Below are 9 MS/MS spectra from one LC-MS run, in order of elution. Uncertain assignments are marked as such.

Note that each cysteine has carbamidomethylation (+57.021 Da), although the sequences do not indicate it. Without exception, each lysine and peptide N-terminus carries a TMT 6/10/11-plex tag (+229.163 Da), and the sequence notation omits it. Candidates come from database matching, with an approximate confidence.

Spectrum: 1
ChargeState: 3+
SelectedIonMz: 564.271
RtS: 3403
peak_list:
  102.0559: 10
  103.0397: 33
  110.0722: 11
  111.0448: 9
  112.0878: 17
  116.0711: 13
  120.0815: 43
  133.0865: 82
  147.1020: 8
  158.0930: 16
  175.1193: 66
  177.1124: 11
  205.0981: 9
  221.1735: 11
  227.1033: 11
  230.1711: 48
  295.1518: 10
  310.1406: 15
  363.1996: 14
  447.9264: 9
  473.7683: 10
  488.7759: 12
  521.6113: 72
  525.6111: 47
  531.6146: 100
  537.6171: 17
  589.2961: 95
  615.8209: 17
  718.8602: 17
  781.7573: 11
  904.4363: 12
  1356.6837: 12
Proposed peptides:
1) FS(+79.97)SRESVPETSR 0.50
2) FSS(+79.97)RESVPETSR 0.35
3) other 0.15
Too few site-determining ions to place the modification firmly.
Neutral mass: 1689.791 Da
Peak annotations, assuming the first:
* 102.0559 = Imm-E
* 112.0878 = Imm-R-NH3
* 120.0815 = Imm-F
* 158.0930 = y1-NH3
* 175.1193 = y1
* 227.1033 = internal PE
* 230.1711 = cleaved tag
* 295.1518 = y5^2
* 363.1996 = y3
* 531.6146 = precursor-H3PO4^3
* 589.2961 = y5
* 615.8209 = b9-H3PO4^2
* 904.4363 = y8

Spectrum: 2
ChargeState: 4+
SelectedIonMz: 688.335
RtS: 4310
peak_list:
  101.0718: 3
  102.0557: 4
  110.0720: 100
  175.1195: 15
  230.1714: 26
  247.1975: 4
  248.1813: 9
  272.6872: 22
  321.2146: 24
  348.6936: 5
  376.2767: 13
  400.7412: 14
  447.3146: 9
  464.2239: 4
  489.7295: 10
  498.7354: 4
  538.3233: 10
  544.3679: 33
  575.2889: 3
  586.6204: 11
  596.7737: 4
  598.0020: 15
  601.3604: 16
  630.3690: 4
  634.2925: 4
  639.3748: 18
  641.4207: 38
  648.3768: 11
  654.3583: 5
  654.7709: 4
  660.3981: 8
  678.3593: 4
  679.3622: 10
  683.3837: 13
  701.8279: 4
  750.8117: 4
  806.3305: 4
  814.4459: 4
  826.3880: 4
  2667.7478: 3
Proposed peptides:
1) DTENHTS(+79.97)VDGYTETHIPPAK 0.95
Formula: C110[13C]8H183N28[15N]2O43P | Backbone bonds with an ion: 8 of 19 | Protein match: Serine/threonine-protein kinase MARK1 (Mark1, Q8VHJ5) | Neutral mass: 2749.311 Da
Peak annotations:
* 102.0557 = Imm-E
* 110.0720 = Imm-H
* 230.1714 = cleaved tag
* 272.6872 = y3^2
* 321.2146 = y4^2
* 376.2767 = y1
* 447.3146 = y2
* 464.2239 = b6^2
* 498.7354 = b7-H3PO4^2
* 544.3679 = y3
* 575.2889 = b3
* 634.2925 = b10-H3PO4^2
* 641.4207 = y4
* 654.7709 = b9^2
* 806.3305 = b12-H2O^2
* 826.3880 = b5

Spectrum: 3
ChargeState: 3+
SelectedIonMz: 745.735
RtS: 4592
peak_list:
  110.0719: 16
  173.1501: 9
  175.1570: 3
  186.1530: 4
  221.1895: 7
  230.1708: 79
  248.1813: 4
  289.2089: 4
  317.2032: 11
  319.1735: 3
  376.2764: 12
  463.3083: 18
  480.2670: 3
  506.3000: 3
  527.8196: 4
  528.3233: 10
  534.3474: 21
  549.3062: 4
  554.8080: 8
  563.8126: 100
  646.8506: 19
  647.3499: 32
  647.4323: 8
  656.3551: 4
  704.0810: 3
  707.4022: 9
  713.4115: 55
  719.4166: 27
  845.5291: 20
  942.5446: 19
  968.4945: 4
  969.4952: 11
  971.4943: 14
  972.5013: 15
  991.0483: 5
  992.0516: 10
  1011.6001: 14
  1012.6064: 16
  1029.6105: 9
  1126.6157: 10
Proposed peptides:
1) SYSSKDPS(+79.97)PTLASK 0.98
Formula: C87[13C]12H163N19[15N]3O33P | Backbone bonds with an ion: 9 of 13 | Protein match: Signal-induced proliferation-associated 1-like protein 1 (Sipa1l1, Q8C0T5) | Neutral mass: 2234.183 Da
Peak annotations:
* 230.1708 = cleaved tag
* 289.2089 = a1
* 317.2032 = b1
* 376.2764 = y1
* 463.3083 = y2
* 480.2670 = b2
* 506.3000 = b5^2
* 534.3474 = y3
* 554.8080 = b6-H2O^2
* 563.8126 = b6^2
* 646.8506 = b8-H3PO4^2
* 647.4323 = y4
* 845.5291 = y6
* 1011.6001 = b5
* 1012.6064 = b5 13C
* 1126.6157 = b6

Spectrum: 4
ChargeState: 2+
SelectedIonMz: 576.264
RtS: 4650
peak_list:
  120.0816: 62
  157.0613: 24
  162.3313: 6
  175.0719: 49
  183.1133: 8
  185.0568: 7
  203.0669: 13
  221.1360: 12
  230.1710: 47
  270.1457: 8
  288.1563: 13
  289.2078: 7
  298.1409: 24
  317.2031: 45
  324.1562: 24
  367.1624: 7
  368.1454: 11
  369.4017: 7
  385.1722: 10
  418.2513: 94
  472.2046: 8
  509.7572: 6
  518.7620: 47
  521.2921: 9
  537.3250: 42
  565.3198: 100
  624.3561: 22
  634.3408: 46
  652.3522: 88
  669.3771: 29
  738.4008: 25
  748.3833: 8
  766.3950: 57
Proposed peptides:
1) STFSNLS(+79.97)S 0.75
2) STFSNLSS(+79.97) 0.20
Too few site-determining ions to place the modification firmly.
Protein match: Serine-rich and transmembrane domain-containing protein 1 (Sertm1, Q8CD78) | Neutral mass: 1150.513 Da
Peak annotations, assuming the first:
* 120.0816 = Imm-F
* 175.0719 = y2-H3PO4
* 230.1710 = cleaved tag
* 288.1563 = y3-H3PO4
* 289.2078 = a1
* 317.2031 = b1
* 418.2513 = b2
* 537.3250 = a3
* 565.3198 = b3
* 624.3561 = a4
* 634.3408 = b4-H2O
* 652.3522 = b4
* 738.4008 = a5
* 748.3833 = b5-H2O
* 766.3950 = b5

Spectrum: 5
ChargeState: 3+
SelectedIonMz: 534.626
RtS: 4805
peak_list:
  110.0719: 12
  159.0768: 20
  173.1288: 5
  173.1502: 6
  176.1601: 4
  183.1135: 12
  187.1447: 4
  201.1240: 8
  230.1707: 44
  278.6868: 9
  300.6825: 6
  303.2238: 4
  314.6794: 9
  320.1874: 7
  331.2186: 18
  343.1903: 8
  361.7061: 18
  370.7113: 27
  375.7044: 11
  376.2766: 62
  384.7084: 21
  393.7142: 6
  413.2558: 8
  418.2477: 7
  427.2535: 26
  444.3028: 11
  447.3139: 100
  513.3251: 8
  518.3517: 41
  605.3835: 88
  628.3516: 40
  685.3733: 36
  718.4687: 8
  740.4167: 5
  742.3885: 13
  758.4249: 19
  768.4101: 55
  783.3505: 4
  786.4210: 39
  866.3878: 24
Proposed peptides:
1) TIS(+79.97)DGTISAAK 0.99
Formula: C60[13C]8H119N14[15N]2O25P | Backbone bonds with an ion: 8 of 10 | Protein match: Formin-binding protein 1-like (Fnbp1l, Q8K012) | Neutral mass: 1600.856 Da
Peak annotations:
* 159.0768 = internal GT
* 173.1288 = internal IS-CO
* 183.1135 = internal IS-H2O
* 201.1240 = internal IS
* 230.1707 = cleaved tag
* 303.2238 = a1
* 331.2186 = b1
* 376.2766 = y1
* 444.3028 = b2
* 447.3139 = y2
* 513.3251 = b3-H3PO4
* 518.3517 = y3
* 605.3835 = y4
* 628.3516 = b4-H3PO4
* 685.3733 = b5-H3PO4
* 718.4687 = y5
* 783.3505 = b5
* 786.4210 = b6-H3PO4
* 866.3878 = b6-H2O

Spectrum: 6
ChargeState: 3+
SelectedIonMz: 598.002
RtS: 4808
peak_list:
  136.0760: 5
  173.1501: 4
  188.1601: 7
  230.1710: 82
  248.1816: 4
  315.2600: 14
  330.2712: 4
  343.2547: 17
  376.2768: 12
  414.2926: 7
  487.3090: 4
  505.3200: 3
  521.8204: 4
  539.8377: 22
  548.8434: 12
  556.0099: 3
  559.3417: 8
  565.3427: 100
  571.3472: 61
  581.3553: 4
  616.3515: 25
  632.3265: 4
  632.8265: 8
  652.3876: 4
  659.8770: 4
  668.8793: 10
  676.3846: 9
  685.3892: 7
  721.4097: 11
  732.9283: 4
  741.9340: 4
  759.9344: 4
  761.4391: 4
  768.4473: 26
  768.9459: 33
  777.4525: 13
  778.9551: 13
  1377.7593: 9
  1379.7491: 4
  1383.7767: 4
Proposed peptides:
1) LASDKS(+79.97)FEK 0.98
Formula: C69[13C]12H134N14[15N]3O25P | Backbone bonds with an ion: 7 of 8 | Protein match: Serine/threonine-protein phosphatase 4 regulatory subunit 4 (Ppp4r4, Q8C0Y0) | Neutral mass: 1790.984 Da
Peak annotations:
* 230.1710 = cleaved tag
* 315.2600 = a1
* 343.2547 = b1
* 376.2768 = y1
* 414.2926 = b2
* 487.3090 = b5^2
* 505.3200 = y2
* 521.8204 = b6-H3PO4^2
* 539.8377 = y5-H3PO4^2
* 565.3427 = precursor-H3PO4^3
* 616.3515 = b4
* 652.3876 = y3
* 659.8770 = b8-H3PO4^2
* 676.3846 = y8-H3PO4^2
* 721.4097 = y4-H3PO4

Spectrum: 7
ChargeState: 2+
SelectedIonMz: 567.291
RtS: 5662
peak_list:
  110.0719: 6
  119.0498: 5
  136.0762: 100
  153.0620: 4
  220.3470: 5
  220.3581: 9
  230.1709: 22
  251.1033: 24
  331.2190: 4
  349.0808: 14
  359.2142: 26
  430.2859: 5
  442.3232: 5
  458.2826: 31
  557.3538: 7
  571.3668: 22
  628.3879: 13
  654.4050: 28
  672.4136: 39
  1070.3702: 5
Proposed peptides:
1) EVITIYS(+79.97) 0.90
2) EVITIY(+79.97)S 0.10
Too few site-determining ions to place the modification firmly.
Formula: C46[13C]4H82N8[15N]O18P | Backbone bonds with an ion: 5 of 6 | Neutral mass: 1132.567 Da
Peak annotations, assuming the first:
* 136.0762 = Imm-Y
* 230.1709 = cleaved tag
* 251.1033 = y2-H3PO4
* 331.2190 = a1
* 349.0808 = y2
* 359.2142 = b1
* 430.2859 = a2
* 458.2826 = b2
* 571.3668 = b3
* 654.4050 = b4-H2O
* 672.4136 = b4

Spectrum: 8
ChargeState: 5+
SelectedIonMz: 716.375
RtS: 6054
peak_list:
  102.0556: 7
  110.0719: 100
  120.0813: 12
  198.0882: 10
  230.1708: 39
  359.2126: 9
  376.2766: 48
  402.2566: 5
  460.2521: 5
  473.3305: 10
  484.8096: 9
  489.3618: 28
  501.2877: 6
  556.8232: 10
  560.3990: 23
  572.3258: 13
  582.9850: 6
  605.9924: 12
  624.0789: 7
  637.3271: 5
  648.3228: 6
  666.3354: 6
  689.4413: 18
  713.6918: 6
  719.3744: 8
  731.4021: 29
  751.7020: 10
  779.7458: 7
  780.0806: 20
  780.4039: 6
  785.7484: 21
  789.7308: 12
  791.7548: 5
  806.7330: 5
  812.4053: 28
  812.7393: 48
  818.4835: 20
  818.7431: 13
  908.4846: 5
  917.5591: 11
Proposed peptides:
1) EAAAVGSSSKDERS(+79.97)PQNLSHAVEEALK 0.90
2) EAAAVGSSSKDERSPQNLS(+79.97)HAVEEALK 0.05
Too few site-determining ions to place the modification firmly.
Formula: C140[13C]12H253N39[15N]3O54P | Backbone bonds with an ion: 13 of 26 | Protein match: Symplekin (Sympk, Q80X82) | Neutral mass: 3576.839 Da
Peak annotations, assuming the first:
* 102.0556 = Imm-E
* 110.0719 = Imm-H
* 230.1708 = cleaved tag
* 359.2126 = b1
* 376.2766 = y1
* 402.2566 = a2
* 489.3618 = y2
* 501.2877 = b3
* 560.3990 = y3
* 572.3258 = b4
* 582.9850 = b13^3
* 689.4413 = y4
* 713.6918 = b16^3
* 731.4021 = b11^2
* 751.7020 = b17^3
* 818.4835 = y5
* 908.4846 = b14-H3PO4^2
* 917.5591 = y6

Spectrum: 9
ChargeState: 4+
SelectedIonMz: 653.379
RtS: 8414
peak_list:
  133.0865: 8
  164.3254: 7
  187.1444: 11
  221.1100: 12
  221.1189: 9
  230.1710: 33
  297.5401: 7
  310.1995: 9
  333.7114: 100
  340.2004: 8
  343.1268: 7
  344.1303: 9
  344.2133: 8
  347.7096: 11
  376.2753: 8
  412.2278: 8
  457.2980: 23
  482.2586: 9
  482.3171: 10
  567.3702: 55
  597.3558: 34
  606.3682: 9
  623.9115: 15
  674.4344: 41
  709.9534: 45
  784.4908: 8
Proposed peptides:
1) NLAS(+79.97)PEGTLATLGLKTEK 0.98
Formula: C104[13C]12H200N24[15N]3O37P | Backbone bonds with an ion: 9 of 17 | Protein match: DmX-like protein 2 (Dmxl2, Q8BPN8) | Neutral mass: 2609.487 Da
Peak annotations:
* 230.1710 = cleaved tag
* 344.2133 = b1
* 376.2753 = y1
* 457.2980 = b2
* 482.3171 = y4^2
* 567.3702 = y6^2
* 597.3558 = b4-H3PO4
* 606.3682 = y3
* 623.9115 = y7^2
* 674.4344 = y8^2
* 709.9534 = y9^2

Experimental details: Species sampled: Mus musculus. Sample details: method: TMT labelled, phosphopeptide enrichment, LC-MS/MS. Proteolysis: trypsin. How were the ions fragmented? By HCD.